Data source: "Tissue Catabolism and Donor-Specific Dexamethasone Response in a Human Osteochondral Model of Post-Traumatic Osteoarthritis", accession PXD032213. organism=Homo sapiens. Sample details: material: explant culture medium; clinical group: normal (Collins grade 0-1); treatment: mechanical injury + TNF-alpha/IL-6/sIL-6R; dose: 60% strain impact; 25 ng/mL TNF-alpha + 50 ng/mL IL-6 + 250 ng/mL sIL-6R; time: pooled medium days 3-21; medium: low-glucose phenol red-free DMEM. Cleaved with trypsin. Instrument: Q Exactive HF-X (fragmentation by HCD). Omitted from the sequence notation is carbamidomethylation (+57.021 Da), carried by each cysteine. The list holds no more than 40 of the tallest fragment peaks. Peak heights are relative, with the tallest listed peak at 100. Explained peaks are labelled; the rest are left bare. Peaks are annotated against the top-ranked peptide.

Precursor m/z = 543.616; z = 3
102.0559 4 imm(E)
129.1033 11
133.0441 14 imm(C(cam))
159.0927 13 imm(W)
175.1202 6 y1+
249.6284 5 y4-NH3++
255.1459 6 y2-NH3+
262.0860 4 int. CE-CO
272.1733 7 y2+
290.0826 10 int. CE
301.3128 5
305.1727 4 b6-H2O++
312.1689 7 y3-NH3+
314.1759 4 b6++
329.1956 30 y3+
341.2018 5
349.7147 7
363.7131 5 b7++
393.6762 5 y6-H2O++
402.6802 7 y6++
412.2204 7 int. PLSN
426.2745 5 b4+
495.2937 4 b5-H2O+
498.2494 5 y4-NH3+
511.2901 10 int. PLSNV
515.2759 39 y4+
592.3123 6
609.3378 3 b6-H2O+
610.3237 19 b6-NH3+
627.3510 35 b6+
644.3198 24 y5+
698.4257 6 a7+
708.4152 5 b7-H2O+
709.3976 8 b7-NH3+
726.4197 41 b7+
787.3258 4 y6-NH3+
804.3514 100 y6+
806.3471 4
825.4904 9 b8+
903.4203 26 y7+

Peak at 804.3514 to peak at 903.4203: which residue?
The gap is 99.0689, which matches valine (V), residue mass 99.0684.

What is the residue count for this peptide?
It has 14 residues.

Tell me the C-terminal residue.
R = arginine.

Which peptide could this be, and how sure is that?
KSPLSNVVCEWGPR [secure, 99%]

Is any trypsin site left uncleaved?
Yes; the enzyme missed 1, after K1.